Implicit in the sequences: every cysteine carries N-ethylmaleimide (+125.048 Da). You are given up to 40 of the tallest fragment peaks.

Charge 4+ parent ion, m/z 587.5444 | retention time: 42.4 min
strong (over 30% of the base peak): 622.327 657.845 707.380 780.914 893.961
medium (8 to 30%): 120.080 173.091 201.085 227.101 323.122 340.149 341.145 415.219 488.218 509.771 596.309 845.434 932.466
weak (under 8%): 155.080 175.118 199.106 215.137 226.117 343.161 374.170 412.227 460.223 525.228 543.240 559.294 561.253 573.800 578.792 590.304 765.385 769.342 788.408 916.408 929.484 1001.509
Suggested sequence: AETSTAPEFVAPQPRPPMHQR, high, 99%
PTMs: none
Formula: C102H159N31O31S
Theoretical neutral mass: 2346.1539 Da
Share of listed intensity explained: 82%
Bonds covered: 12 of 20
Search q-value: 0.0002
Observed mass: 2346.148 Da
Stretches of unproven order: A1-E2, T3-T5, P14-R15, P16-Q20
Interpreted peaks:
175.118: y1
765.385: y6
509.771: y8^2
573.800: y9^2
622.327: y10^2
415.219: y10^3
657.845: y11^2
707.380: y12^2
780.914: y13^2
845.434: y14^2
893.961: y15^2
596.309: y15^3
929.484: y16^2
201.085: b2
561.253: b6
1001.509: y8-NH3
543.240: b6-H2O
769.342: b8-H2O
916.408: b9-H2O
173.091: a2
199.106: int(PE-CO)
226.117: int(PQ)
227.101: int(PE)
374.170: int(PEF)
120.080: Imm-F

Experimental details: Organisms in this study: Yarrowia lipolytica and Rhodotorula toruloides. Conditions of this sample: strain: IFO0880; material: cells; method: label-free data-dependent acquisition, Orbitrap Fusion Lumos. Protease used: trypsin. Fragmentation mode: HCD.